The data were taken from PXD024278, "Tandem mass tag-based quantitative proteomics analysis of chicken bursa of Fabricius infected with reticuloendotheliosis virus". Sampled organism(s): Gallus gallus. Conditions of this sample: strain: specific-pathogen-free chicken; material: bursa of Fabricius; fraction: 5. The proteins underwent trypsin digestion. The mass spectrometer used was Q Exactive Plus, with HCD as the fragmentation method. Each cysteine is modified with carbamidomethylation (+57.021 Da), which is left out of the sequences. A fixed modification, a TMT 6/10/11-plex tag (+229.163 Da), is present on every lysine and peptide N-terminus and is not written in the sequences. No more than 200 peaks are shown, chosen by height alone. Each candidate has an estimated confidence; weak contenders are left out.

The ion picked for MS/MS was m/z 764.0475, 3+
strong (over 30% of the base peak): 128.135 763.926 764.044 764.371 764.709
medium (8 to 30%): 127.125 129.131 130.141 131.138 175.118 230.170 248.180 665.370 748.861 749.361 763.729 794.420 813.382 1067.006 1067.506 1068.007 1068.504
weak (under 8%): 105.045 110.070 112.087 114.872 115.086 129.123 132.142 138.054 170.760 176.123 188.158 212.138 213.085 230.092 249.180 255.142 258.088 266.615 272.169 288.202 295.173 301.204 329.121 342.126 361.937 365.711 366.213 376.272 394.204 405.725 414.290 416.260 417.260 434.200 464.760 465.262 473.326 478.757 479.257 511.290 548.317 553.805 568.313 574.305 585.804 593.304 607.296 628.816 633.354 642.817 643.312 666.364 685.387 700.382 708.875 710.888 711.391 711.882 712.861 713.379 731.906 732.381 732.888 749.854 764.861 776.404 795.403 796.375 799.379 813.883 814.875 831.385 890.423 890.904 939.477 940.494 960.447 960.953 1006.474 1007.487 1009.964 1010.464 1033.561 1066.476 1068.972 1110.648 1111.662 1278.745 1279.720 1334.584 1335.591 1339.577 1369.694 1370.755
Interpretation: ALCRPEPCAPDEPGPAAPR (confidence 99%)
Formula: C94[13C]4H157N28[15N]O30S2 | Calculated mass: 2289.1197 Da | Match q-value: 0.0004 | Protein match: SH2 domain containing adaptor protein B (SHB, R4GGM0) | Organism: Gallus gallus | Precursor neutral mass: 2289.121 Da | Residues whose order the peaks leave open: C3-R4, P5-E6, P7-C8, P10-D11, P15-A17
Marked peaks: 175.12 y1, 272.17 y2, 511.29 y5, 568.31 y6, 665.37 y7, 794.42 y8, 1006.47 y10, 1334.58 y13, 301.20 b1, 414.29 b2, 365.71 b4²⁺, 478.76 b6²⁺, 607.30 b8²⁺, 642.82 b9²⁺, 748.86 b11²⁺, 813.38 b12²⁺, 890.42 b14²⁺, 1009.96 b17²⁺, 255.14 y2-NH3, 776.40 y8-H2O, 713.38 b4-NH3, 405.73 b5-NH3²⁺, 939.48 b6-NH3, 764.04 prec³⁺, 342.13 int PDE, 394.20 int PGPAA, 112.09 R-NH3 immonium, 230.17 intact tag, 127.13 reporter, 128.14 reporter, 129.13 reporter, 130.14 reporter, 131.14 reporter, 132.14 reporter+i, 176.12 y1+i, 366.21 b4²⁺+i, 479.26 b6²⁺+i, 749.36 b11²⁺+i, 764.37 prec³⁺+i, 764.71 prec³⁺+2i, 813.88 b12²⁺+i, 1010.46 b17²⁺+i, 1335.59 y13+i